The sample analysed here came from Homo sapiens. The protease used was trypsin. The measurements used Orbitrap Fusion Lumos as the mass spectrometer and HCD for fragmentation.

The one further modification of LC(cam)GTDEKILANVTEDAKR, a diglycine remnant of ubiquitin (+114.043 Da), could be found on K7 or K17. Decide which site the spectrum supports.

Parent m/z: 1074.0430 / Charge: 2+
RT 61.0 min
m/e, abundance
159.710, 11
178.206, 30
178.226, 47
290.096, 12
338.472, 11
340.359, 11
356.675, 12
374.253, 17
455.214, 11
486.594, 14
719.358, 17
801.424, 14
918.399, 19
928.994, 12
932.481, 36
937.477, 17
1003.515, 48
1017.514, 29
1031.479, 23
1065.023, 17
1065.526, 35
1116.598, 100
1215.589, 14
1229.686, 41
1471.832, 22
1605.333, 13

What is seen for y9 at 1003.515, y10 at 1116.598 and y11 at 1229.686 fits K7 and does not fit K17. Assigned site K7: LC(cam)GTDEK(gg)ILANVTEDAKR.

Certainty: 99%
Fragment matches: 1116.598 is y10, 1003.515 is y9, 1229.686 is y11, 932.481 is y8, 1065.526 is parent-NH3^2+, 1017.514 is y17^2+, 1031.479 is b8, 1471.832 is y12, 918.399 is b7, 719.358 is y6, 1065.023 is parent-H2O^2+, 374.253 is y3, 937.477 is y16^2+, 801.424 is y7-NH3, 1215.589 is b10